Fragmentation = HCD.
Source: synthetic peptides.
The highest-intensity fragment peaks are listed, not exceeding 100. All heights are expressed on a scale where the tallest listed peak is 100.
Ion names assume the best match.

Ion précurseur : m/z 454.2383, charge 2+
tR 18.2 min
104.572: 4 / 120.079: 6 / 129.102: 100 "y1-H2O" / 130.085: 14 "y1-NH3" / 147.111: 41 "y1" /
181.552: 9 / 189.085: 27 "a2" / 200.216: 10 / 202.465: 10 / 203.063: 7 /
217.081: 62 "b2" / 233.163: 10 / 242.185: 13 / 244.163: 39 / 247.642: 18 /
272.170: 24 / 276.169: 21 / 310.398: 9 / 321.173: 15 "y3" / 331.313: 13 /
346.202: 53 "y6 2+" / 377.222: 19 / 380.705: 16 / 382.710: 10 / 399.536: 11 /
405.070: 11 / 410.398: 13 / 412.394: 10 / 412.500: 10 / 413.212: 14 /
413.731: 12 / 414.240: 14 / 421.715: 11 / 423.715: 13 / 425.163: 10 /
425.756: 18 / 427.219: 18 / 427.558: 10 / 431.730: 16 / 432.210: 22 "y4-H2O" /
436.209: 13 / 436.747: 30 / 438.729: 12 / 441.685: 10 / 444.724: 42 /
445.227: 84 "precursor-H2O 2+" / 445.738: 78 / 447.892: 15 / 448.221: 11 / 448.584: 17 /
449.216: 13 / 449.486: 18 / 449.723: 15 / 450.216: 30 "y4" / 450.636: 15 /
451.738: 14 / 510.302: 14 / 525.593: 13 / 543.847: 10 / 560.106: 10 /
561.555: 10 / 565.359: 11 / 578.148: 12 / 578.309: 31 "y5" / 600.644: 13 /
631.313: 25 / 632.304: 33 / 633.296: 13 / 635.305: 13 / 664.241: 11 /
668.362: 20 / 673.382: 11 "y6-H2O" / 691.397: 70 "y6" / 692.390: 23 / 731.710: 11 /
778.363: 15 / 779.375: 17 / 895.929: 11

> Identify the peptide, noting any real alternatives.
1. SELKESSK (confidence 0.99)

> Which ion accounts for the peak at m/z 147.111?
m/z 147.111 is assigned as y1, that is, the last residue (K), charge 1+.